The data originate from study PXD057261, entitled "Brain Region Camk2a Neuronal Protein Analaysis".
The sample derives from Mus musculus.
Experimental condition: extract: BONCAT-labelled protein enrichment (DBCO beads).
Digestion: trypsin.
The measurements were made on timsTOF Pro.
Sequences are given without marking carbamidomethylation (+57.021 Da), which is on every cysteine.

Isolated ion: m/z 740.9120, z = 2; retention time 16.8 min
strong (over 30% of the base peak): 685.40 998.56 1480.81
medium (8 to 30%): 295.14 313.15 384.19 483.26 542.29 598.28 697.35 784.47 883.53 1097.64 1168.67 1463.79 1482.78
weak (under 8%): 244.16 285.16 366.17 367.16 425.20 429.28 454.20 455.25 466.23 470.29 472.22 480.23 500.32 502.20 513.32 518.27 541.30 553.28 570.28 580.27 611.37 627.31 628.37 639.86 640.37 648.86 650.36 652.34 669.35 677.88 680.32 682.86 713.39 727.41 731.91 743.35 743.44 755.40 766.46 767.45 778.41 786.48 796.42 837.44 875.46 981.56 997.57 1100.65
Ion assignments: y2 at 244.16 | y4 at 429.28 | y5 at 500.32 | y6 at 628.37 | y7 at 685.40 | y8 at 784.47 | y9 at 883.53 | y10 at 998.56 | y11 at 1097.64 | y12 at 1168.67 | y13^2 at 648.86 | b3 at 313.15 | b4 at 384.19 | b5 at 483.26 | b6 at 598.28 | b7 at 697.35 | b8 at 796.42 | y8-NH3 at 767.45 | y13-H2O^2 at 639.86 | b3-H2O at 295.14 | b4-H2O at 366.17 | b4-NH3 at 367.16 | b5-NH3 at 466.23 | b6-H2O at 580.27 | b7-NH3 at 680.32 | b8-H2O at 778.41 | a3 at 285.16 | a6 at 570.28 | a7 at 669.35 | precursor-H2O^2 at 731.91 | precursor at 1480.81
Candidate: (+27.99)-VGQAVDVVGQAGKPK
Estimated confidence: 60%
Not ruled out: anything else, probability 40%